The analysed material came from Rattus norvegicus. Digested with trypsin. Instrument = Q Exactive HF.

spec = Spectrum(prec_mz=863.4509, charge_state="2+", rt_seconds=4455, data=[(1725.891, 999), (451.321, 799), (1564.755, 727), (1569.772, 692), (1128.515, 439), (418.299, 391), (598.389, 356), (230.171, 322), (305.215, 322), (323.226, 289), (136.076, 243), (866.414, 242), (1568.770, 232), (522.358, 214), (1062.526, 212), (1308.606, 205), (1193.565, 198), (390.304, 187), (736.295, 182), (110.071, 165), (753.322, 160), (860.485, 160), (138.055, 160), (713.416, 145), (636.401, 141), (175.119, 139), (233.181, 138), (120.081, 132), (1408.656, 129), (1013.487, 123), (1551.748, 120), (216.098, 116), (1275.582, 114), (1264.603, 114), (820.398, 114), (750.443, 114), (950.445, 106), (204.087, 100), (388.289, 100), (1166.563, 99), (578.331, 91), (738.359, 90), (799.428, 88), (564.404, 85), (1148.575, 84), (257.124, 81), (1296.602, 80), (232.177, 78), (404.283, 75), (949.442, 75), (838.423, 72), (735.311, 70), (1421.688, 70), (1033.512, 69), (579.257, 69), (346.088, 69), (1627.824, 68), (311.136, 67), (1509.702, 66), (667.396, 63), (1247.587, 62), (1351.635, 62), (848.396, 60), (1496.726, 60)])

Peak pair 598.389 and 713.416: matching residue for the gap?
The two peaks differ by 115.027; this matches aspartate (D), residue mass 115.027.

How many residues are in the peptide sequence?
It has 8 residues.

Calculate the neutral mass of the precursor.
1724.887 Da, where the mass equals 2 times (m/z − 1.00728).

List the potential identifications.
[TMTpro]-IC[Carbamidomethyl]C[Carbamidomethyl]QFDFK[TMTpro]
Assignment confidence: firm, 99%

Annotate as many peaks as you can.
1725.891: p, 451.321: y1, 1128.515: b6, 418.299: b1, 598.389: y2, 305.215: tag ion, 866.414: b4, 1308.606: y7, 390.304: a1, 860.485: y4, 713.416: y3, 120.081: imm(F), 1013.487: b5, 1275.582: b7, 578.331: b2, 738.359: b3, 1148.575: y6, 838.423: a4, 1247.587: a7